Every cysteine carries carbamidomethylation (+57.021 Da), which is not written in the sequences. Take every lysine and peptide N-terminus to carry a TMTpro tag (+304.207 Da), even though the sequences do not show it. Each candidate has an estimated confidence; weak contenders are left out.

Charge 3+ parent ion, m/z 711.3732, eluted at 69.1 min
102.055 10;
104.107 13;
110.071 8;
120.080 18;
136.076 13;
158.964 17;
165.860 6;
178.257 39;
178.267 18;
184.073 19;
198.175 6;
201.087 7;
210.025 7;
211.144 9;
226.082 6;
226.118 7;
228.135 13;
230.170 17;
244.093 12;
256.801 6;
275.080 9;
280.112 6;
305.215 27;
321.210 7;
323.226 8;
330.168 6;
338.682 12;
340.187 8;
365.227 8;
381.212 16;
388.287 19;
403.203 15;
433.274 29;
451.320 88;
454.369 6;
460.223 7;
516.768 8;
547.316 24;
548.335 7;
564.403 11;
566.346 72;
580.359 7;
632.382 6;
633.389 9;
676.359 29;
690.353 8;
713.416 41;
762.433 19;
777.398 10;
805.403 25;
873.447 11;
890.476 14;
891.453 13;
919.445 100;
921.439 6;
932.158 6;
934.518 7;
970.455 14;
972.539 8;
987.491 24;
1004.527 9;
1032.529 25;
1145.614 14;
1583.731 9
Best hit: QNEENILNCFDK (high)
Mods: only the fixed ones | Formula: C79[13C]14H148N20[15N]4O30S | Calculated monoisotopic mass: 2131.0865 Da | Error: +5.3 ppm | Intensity explained: 58% | Cleavages seen: 11 of 11 | Observed mass: 2131.098 Da | Stretches of unproven order: none
Annotated peaks: 102.055 is imm E; 120.080 is imm F; 226.082 is internal NE-H2O; 228.135 is internal NI; 244.093 is internal NE; 275.080 is internal NC; 305.215 is cleaved tag; 433.274 is b1; 451.320 is y1; 547.316 is b2; 548.335 is y2-H2O; 566.346 is y2; 676.359 is b3; 713.416 is y3; 805.403 is b4; 873.447 is y4; 891.453 is a5; 919.445 is b5; 970.455 is y5-NH3; 987.491 is y5; 1004.527 is a6; 1032.529 is b6; 1145.614 is b7

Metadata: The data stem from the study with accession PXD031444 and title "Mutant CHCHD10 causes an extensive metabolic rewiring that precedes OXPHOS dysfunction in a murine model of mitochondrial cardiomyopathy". Organism(s): Mus musculus. Sample conditions: material: heart. Digested with trypsin. Mass spectrometer Orbitrap Fusion Lumos, fragmentation HCD.